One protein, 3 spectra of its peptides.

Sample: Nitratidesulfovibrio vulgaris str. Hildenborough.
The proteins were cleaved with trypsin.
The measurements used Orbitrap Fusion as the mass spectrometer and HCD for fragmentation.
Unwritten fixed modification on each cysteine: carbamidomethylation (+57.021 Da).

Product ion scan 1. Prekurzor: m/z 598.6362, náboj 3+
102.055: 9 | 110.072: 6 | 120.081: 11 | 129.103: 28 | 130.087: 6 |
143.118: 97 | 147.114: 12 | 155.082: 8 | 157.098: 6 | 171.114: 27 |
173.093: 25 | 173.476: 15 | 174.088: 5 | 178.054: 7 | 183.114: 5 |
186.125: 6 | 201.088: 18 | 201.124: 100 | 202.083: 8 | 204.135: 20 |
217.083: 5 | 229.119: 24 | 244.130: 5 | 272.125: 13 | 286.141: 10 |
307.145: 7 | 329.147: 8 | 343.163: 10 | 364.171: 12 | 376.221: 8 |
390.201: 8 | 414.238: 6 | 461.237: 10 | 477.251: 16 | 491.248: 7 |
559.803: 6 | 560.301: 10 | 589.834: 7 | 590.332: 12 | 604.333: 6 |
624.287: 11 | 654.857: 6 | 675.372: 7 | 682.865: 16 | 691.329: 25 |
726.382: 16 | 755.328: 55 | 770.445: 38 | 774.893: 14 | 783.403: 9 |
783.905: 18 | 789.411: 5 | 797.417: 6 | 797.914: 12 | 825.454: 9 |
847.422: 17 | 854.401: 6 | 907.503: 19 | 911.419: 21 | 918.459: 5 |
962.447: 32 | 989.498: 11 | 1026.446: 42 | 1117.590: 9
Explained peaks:
mz,ion
147.11,y1 +K
204.14,y2 +G
390.20,y4 +GE
461.24,y5 +A
560.30,y6 +V
770.45,y8 +PI
907.50,y9 +H
589.83,y12^2 +TGI
682.87,y14^2 +GE
726.38,y15^2 +S
783.40,y16^2 +N
229.12,b2 +DL
343.16,b3 +N
129.10,y1-H2O
130.09,y1-NH3
186.13,y2-H2O
774.89,y16-NH3^2
201.12,a2
102.06,immonium E
110.07,immonium H
Peptide candidates:
1. DLNSGETGIHPIVAGEGK | 0.90
Probably mixed in: GIDGVMM(+15.99)LGCK (2+), giving b2 171.11, b3 286.14, y2 307.15, y4 477.25, y5 624.29, y6 755.33, y7 854.40, y8 911.42, y9 1026.45

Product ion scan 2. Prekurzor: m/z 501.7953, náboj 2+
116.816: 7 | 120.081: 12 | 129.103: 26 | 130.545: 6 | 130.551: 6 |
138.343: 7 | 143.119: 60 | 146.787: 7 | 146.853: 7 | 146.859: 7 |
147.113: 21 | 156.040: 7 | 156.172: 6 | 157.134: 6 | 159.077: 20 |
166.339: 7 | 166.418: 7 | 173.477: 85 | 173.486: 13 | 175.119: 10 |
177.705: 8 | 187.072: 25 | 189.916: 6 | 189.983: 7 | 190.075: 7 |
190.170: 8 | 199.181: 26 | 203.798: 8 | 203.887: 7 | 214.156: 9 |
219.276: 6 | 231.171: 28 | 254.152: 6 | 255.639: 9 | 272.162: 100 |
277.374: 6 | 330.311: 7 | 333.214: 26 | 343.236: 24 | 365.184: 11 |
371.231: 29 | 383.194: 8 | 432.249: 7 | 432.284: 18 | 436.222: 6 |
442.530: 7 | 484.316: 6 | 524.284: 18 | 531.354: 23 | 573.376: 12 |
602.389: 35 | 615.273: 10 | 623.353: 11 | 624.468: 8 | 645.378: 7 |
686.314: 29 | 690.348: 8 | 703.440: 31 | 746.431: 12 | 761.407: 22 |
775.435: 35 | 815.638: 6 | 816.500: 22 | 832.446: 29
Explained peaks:
mz,ion
147.11,y1 +K
333.21,y3 +SV
432.28,y4 +V
531.35,y5 +V
602.39,y6 +A
703.44,y7 +T
187.07,b2 +EG
129.10,y1-H2O
383.19,b4-H2O
159.08,a2
272.16,a3
371.23,TAVV internal
Peptide candidates:
1. EGLTAVVSVK | 0.99

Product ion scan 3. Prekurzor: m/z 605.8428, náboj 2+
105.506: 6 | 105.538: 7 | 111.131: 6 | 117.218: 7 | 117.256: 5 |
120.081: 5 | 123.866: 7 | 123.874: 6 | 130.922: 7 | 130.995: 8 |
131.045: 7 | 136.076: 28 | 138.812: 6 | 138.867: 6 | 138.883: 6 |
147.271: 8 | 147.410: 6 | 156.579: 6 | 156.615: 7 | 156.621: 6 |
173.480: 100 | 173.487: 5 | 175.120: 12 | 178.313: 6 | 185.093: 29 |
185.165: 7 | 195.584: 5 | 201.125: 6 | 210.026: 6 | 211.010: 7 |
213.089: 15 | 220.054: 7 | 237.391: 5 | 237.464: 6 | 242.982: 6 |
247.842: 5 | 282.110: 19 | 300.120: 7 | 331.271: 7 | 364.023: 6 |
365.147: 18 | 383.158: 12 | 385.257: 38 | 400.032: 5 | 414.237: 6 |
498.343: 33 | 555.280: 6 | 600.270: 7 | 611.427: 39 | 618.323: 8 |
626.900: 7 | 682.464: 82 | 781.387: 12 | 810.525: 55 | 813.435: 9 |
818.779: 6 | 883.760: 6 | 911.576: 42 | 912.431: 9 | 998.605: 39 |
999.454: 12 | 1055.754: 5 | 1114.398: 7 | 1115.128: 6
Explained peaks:
mz,ion
175.12,y1 +R
385.26,y3 +PL
498.34,y4 +L
611.43,y5 +I
682.46,y6 +A
810.53,y7 +Q
911.58,y8 +T
998.61,y9 +S
213.09,b2 +DP
300.12,b3 +S
600.27,b6 +TQA
282.11,b3-H2O
383.16,b4-H2O
185.09,a2
414.24,TQAI internal
Peptide candidates:
1. DPSTQAILPLR | 0.99

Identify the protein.
DNA gyrase subunit B (gyrB, Q72G57).

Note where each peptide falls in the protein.
DLNSGETGIHPIVAGEGK (230-247), EGLTAVVSVK (320-329), DPSTQAILPLR (440-450).

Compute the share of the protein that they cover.
The covered part amounts to 39 of 798 residues (5%).